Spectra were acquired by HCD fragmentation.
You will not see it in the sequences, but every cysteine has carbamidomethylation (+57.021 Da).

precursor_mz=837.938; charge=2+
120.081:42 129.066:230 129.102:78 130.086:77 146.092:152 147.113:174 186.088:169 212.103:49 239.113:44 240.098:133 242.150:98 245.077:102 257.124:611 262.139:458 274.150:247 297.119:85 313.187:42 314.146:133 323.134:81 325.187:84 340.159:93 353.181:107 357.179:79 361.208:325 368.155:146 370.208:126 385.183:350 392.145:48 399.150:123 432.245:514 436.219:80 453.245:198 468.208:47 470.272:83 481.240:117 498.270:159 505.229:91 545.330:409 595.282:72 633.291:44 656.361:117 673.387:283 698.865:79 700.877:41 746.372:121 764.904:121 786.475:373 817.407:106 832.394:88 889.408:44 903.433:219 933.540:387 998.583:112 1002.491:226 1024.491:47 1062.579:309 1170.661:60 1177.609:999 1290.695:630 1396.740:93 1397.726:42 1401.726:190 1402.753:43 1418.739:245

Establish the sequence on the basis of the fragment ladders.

Precursor at m/z 837.938 and 2+, hence neutral mass 1673.861 Da.

From the C-terminus, the y series, with water plus one proton (19.018) as its origin:
y1 147.113: +128.095 = K
y2 262.139: +115.026 = D
y3 361.208: +99.069 = V
y4 432.245: +71.037 = A
y5 545.330: +113.085 = L/I
y6 673.387: +128.057 = Q
y7 786.475: +113.088 = L/I
y8 933.540: +147.065 = F
y9 1062.579: +129.039 = E
y10 1177.609: +115.030 = D
y11 1290.695: +113.086 = L/I
y12 1418.739: +128.044 = Q
The last y ion falls 256.13 short of MH+, which corresponds to a mass that would fit Q + Q

b-ion ladder, read starting at the N-terminus, from a single proton (1.007):
b(n) 129.066: +128.059 = a gap (could be Q, or A + G, in either order)
b(n) 257.124: +128.058 = Q
b(n) 385.183: +128.059 = Q
b(n) 498.270: +113.087 = L/I
b(n) 889.408: +391.138 = a stretch that the mass alone does not identify
b(n) 1002.491: +113.083 = L/I

These singly charged ions give only part of the sequence: <128.059>QQLDEFLQLAVDK. L = Leu or Ile.

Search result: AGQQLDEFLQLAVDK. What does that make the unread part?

- AG: calculated 128.059, observed 128.059
The whole peptide comes to 1673.862 Da, against 1673.861 measured.

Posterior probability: 99%
Fragment assignments: 120.081 immonium F, 129.066 b2, 129.102 y1-H2O, 130.086 y1-NH3, 147.113 y1, 186.088 internal GQ, 239.113 b3-H2O, 240.098 b3-NH3, 242.150 internal QL, 245.077 internal DE, 257.124 b3, 262.139 y2, 313.187 internal QLA, 314.146 internal GQQ, 357.179 internal QLD, 361.208 y3, 368.155 b4-NH3, 370.208 internal QQL, 385.183 b4, 392.145 internal DEF, 432.245 y4, 470.272 a5, 481.240 b5-NH3, 498.270 b5, 505.229 internal LDEF, 545.330 y5, 595.282 b6-H2O, 656.361 y6-NH3, 673.387 y6, 700.877 y12-H2O^2, 764.904 y13-H2O^2, 786.475 y7, 889.408 b8, 933.540 y8, 1002.491 b9, 1062.579 y9, 1177.609 y10, 1290.695 y11, 1401.726 y12-NH3, 1418.739 y12